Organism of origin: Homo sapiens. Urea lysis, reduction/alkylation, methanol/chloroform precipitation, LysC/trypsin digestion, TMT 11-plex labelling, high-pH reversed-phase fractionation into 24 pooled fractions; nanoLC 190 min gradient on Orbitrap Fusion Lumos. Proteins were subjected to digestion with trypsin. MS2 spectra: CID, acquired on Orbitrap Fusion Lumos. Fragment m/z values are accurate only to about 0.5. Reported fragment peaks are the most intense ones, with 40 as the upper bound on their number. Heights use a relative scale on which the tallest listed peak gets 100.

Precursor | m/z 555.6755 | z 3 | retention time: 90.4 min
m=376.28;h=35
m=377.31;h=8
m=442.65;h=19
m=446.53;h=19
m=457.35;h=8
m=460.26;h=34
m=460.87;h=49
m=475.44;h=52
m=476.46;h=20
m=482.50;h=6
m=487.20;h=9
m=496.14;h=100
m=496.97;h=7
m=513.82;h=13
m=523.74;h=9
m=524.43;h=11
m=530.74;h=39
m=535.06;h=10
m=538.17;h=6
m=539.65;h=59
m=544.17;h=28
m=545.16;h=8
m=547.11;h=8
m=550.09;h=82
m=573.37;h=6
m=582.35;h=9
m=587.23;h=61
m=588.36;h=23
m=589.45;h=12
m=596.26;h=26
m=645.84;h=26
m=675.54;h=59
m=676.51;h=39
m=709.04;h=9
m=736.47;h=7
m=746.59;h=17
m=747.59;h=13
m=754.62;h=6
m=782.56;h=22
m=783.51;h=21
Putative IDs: {"(+229.16)-NLPLDHASLVK(+229.16)": "99%"}
Modifications: a TMT 6/10/11-plex tag on the N-terminus and a TMT 6/10/11-plex tag on K11
Monoisotopic mass: 1664.0027 Da
Mass error: +1.2 ppm
Explained intensity: 52%
Bonds covered: 7 of 10
Assignments: 376.28 is y1; 377.31 is y1 isotope; 442.65 is y6++; 457.35 is b2; 460.26 is b6++; 475.44 is y2; 476.46 is y2 isotope; 496.14 is b7++; 539.65 is b8++; 550.09 is precursor-H2O+++; 675.54 is y4; 746.59 is y5; 782.56 is b5